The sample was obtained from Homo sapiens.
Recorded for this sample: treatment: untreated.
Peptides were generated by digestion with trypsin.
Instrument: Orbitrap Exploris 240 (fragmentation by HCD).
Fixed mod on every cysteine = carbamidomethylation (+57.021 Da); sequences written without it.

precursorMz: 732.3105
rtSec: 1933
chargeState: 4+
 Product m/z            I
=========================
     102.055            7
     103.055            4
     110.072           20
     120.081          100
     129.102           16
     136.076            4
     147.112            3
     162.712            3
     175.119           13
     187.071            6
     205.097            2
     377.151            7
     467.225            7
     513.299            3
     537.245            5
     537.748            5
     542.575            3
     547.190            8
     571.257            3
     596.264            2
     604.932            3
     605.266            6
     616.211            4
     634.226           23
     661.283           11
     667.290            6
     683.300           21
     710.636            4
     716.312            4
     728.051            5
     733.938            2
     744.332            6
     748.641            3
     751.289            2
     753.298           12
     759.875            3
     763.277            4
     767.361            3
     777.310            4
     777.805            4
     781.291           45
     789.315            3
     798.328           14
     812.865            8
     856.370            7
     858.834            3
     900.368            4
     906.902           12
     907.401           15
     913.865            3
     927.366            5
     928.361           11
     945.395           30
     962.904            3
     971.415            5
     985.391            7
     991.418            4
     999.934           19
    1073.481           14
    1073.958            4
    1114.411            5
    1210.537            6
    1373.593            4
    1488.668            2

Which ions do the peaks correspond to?
y1 175.119
y3 467.225
y4 596.264
y5 683.300
y6 798.328
y7 945.395
y8 1073.481
y8(2+) 537.245
y9 1210.537
y10 1373.593
y11(2+) 744.332
y12(2+) 812.865
y13(2+) 856.370
y13(3+) 571.257
y14(2+) 906.902
y14(3+) 604.932
y15(2+) 971.415
y16(2+) 999.934
b4 547.190
b5 634.226
b6 781.291
b7 928.361
b8 985.391
b9 1114.411
b13(2+) 777.310
b14(2+) 858.834
b15(2+) 927.366
b16(2+) 991.418
b16(3+) 661.283
b18(3+) 748.641
y15-17(2+) 962.904
b5-18 616.211
b6-18 763.277
a6 753.298
a7 900.368
precursor-17(4+) 728.051
int. GE 187.071
int. FG 205.097
imm E 102.055
imm H 110.072
imm F 120.081
imm Y 136.076
y8(2+) isotope 537.748
y14(3+) isotope 605.266
b13(2+) isotope 777.805
y14(2+) isotope 907.401

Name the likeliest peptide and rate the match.
CRDDSFFGETSHNYHKFDSEYER
Probability correct: 99%

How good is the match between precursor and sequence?
The calculated m/z equals 732.3085; accordingly, the error equals +2.7 ppm.

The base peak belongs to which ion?
The peak at m/z 120.081 comes from imm F, that is, the immonium ion of phenylalanine.

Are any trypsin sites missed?
Total missed: 2 (after R2 and K16).